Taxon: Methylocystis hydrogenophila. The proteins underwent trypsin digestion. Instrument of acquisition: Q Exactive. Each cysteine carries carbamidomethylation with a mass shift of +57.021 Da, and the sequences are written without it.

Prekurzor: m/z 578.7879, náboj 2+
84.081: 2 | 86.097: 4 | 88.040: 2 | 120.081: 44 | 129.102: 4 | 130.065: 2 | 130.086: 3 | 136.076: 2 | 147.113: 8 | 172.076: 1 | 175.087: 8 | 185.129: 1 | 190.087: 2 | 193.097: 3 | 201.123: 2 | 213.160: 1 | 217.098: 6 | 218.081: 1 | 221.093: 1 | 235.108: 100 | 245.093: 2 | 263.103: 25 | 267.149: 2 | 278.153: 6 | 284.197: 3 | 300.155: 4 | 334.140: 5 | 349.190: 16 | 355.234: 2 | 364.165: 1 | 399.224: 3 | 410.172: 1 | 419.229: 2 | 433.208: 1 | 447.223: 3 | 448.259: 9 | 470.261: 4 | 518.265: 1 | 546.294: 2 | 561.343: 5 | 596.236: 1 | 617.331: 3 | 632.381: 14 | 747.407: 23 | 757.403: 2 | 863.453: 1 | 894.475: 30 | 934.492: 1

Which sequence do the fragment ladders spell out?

The 2+ precursor ion, m/z 578.7879, has neutral mass 1155.561 Da.

We read the y series from the C-terminus, starting from water plus a proton (19.018):
y1 147.113: +128.095 = K
y2 278.153: +131.040 = M
y3 349.190: +71.037 = A
y4 448.259: +99.069 = V
y5 561.343: +113.084 = L/I
y6 632.381: +71.038 = A
y7 747.407: +115.026 = D
y8 894.475: +147.068 = F
Gap between the last y ion and the whole peptide (MH+): 262.09 = possibly D + F, or M + M (order not shown)

With a proton (1.007) as the starting point, the b ladder from the N-terminus reads:
b2 263.103: +262.096 = possibly D + F, or M + M (order not shown)
b3 410.172: +147.069 = F
b ion 596.236: +186.064 = possibly W, or A + D, or E + G (order not shown)

Result: [gap 262.096]FDALVAMK, incomplete where a mass is shown. Read L as L or I.

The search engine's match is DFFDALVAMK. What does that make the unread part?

- DF: calculated 262.095, observed 262.096
Whole peptide: calculated 1155.563 Da, measured 1155.561.

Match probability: 99%
Ions assigned:
mz,ion
235.108,a(2)
120.081,immonium F
894.475,y(8)
263.103,b(2)
747.407,y(7)
349.190,y(3)
632.381,y(6)
448.259,y(4)
147.113,y(1)
278.153,y(2)
561.343,y(5)
334.140,internal FDA
300.155,internal DAL
129.102,y(1)-H2O
86.097,immonium L/I
284.197,internal ALV
447.223,internal FDAL
399.224,internal DALV
130.086,y(1)-NH3
245.093,b(2)-H2O
355.234,internal ALVA
88.040,a(1)
84.081,immonium K-NH3
596.236,b(5)
410.172,b(3)
213.160,internal LV
185.129,internal AL